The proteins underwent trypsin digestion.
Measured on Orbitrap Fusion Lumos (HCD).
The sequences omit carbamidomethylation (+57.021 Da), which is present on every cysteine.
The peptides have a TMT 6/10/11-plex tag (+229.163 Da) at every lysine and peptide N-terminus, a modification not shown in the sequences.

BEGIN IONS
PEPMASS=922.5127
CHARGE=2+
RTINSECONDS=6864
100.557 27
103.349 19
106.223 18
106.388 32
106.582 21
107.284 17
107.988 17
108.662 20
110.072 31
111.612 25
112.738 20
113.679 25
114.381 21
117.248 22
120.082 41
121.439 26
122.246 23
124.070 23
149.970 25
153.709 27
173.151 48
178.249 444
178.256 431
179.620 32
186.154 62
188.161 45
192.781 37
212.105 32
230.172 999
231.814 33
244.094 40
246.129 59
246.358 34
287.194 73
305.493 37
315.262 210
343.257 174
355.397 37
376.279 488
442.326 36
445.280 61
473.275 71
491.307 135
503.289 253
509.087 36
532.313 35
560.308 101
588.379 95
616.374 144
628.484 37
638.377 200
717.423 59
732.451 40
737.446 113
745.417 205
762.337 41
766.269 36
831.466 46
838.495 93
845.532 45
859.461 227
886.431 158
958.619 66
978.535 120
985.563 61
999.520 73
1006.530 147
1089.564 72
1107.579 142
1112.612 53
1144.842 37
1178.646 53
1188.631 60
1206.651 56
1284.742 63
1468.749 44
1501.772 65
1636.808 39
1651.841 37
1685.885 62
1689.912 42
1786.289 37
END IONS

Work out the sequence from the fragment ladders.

At charge 2+, a precursor m/z of 922.5127 gives a neutral mass of 1843.011 Da.

y series (read from the C-terminus; start 19.018, water plus a proton):
y1 376.279: +357.261 = K(+229.16)
y2 491.307: +115.028 = D
y3 638.377: +147.070 = F
y4 737.446: +99.069 = V
y5 838.495: +101.049 = T
y6 985.563: +147.068 = F
y? 1501.772: +516.209 = a stretch that the mass alone does not identify
Last y ion to MH+: 342.25 = L/I with the terminal +229.16

b ladder from the N-terminus, baseline proton = 1.007:
b1 343.257: +342.250 = L/I with the terminal +229.16
b2 503.289: +160.032 = C(+57.02)
b3 616.374: +113.085 = L/I
b4 745.417: +129.043 = E
b5 859.461: +114.044 = N
b6 1006.530: +147.069 = F
b7 1107.579: +101.049 = T
b8 1206.651: +99.072 = V
b10 1468.749: +262.098 = a gap, perhaps D + F, or M + M
Beyond the last b ion, up to the whole peptide (MH+, less water): 357.26 = K(+229.16)

It matches ICLENFTVFDK, which is 1842.996 Da by calculation. These steps cannot tell L from I.

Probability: 99%
Labelled peaks: 120.082 (F immonium), 230.172 (whole tag), 244.094 (internal-EN), 315.262 (a1), 343.257 (b1), 376.279 (y1), 491.307 (y2), 503.289 (b2), 588.379 (a3), 616.374 (b3), 638.377 (y3), 717.423 (a4), 737.446 (y4), 745.417 (b4), 831.466 (a5), 838.495 (y5), 859.461 (b5), 978.535 (a6), 985.563 (y6), 1006.530 (b6), 1089.564 (b7-H2O), 1107.579 (b7), 1178.646 (a8), 1188.631 (b8-H2O), 1206.651 (b8), 1468.749 (b10), 1501.772 (y10)
Probably co-isolated: GWSPNDLLENLK, charge 2, m/z 922.53; its peaks: 473.275 (b2), 560.308 (b3), 732.451 (y4), 845.532 (y5), 886.431 (b6), 958.619 (y6), 999.520 (b7), 1284.742 (y9)